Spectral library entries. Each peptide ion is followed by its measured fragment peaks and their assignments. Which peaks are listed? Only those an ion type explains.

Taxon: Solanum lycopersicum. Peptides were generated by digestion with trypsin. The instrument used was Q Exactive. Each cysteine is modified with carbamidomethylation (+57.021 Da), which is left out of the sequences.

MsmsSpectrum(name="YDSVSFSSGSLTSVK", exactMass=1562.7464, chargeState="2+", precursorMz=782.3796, MZ=[120.081, 129.102, 130.086, 136.076, 147.113, 159.113, 187.108, 240.134, 251.102, 258.146, 279.098, 333.212, 348.118, 366.129, 434.262, 447.185, 691.401, 778.429, 865.460, 1012.525, 1081.542, 1099.563, 1198.633, 1400.687], abundance=[12, 34, 8, 75, 11, 23, 7, 22, 9, 6, 54, 9, 47, 37, 10, 6, 7, 31, 64, 47, 8, 100, 10, 8], ion=["imm F", "y1-H2O", "y1-NH3", "imm Y", "y1", "internal SV-CO", "internal SV", "internal GSL-H2O", "a2", "internal GSL", "b2", "y3", "b3-H2O", "b3", "y4", "b4-H2O", "y7", "y8", "y9", "y10", "y11-H2O", "y11", "y12", "y14"])
Probability correct: 0.99